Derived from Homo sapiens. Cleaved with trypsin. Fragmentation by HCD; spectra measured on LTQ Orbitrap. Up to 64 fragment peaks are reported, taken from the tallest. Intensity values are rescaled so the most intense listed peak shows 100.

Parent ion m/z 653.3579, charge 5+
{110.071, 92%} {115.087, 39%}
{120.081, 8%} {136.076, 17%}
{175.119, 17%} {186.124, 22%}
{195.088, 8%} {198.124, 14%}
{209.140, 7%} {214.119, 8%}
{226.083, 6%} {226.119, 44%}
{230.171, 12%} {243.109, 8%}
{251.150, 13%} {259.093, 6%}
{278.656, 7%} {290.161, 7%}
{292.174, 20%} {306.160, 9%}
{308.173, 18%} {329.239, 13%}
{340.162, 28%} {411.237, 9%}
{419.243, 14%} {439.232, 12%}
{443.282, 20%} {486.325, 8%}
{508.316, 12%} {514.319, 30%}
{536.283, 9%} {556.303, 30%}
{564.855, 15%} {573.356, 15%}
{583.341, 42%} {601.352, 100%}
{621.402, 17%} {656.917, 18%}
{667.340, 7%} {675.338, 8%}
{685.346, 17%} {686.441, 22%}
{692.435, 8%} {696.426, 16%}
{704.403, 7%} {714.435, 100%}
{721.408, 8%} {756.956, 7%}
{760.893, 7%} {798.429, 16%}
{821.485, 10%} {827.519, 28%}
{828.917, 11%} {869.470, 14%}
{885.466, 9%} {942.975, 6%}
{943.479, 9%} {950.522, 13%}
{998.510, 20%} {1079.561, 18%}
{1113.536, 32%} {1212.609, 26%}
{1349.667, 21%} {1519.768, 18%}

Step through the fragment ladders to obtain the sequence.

The 5+ precursor ion, m/z 653.3579, has neutral mass 3261.753 Da.

Reading from the C-terminal end, the y series starts at water plus a proton (19.018):
y1 175.119: +156.101 = R
y2 306.160: +131.041 = M
y3 419.243: +113.083 = L/I
y4 556.303: +137.060 = H
y5 685.346: +129.043 = E
y6 798.429: +113.083 = L/I
y7 869.470: +71.041 = A
y8 998.510: +129.040 = E
y9 1113.536: +115.026 = D
y10 1212.609: +99.073 = V
y11 1349.667: +137.058 = H
y13 1519.768: +170.101 = possibly A + V, or G + L/I
Gap between the last y ion and the whole peptide (MH+): 1742.99 = an unresolved gap

b series, reading in from the N-terminus, initial value a proton (1.007):
b1 329.239: +328.232 = V with the terminal +229.16
b2 443.282: +114.043 = N
b3 514.319: +71.037 = A
b4 601.352: +87.033 = S
b5 714.435: +113.083 = L/I
b6 827.519: +113.084 = L/I

Given the precursor mass, the b ion at 827.519 and the y ion at 1519.768 break bonds that are 916.48 apart: an unresolved gap

So far the sequence reads [TMT6plex]-VNASLL{916.48}{170.101}HVDEALEHLMR, with masses in place of the unread parts. L stands for leucine or isoleucine, which have the same mass.

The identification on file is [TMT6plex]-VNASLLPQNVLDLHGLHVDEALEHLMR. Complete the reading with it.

- PQNVLDLH: calculated 916.477, observed 916.48
- GL: calculated 170.106, observed 170.101
The peptide's calculated mass is 3261.750 Da.

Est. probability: 0.99
Ions assigned:
  175.119 y1
  306.160 y2
  419.243 y3
  556.303 y4
  278.656 y4^2
  685.346 y5
  798.429 y6
  869.470 y7
  998.510 y8
  1113.536 y9
  1212.609 y10
  1349.667 y11
  675.338 y11^2
  1519.768 y13
  828.917 y14^2
  885.466 y15^2
  942.975 y16^2
  329.239 b1
  443.282 b2
  514.319 b3
  601.352 b4
  714.435 b5
  827.519 b6
  667.340 y5-H2O
  583.341 b4-H2O
  696.426 b5-H2O
  486.325 a3
  573.356 a4
  686.441 a5
  186.124 int(NV-CO)
  195.088 int(HG)
  198.124 int(PQ-CO)
  214.119 int(NV)
  226.119 int(PQ)
  243.109 int(QN)
  251.150 int(LH)
  308.173 int(LHG)
  340.162 int(PQN)
  439.232 int(PQNV)
  110.071 imm. H
  230.171 intact tag
  943.479 y16^2 M+1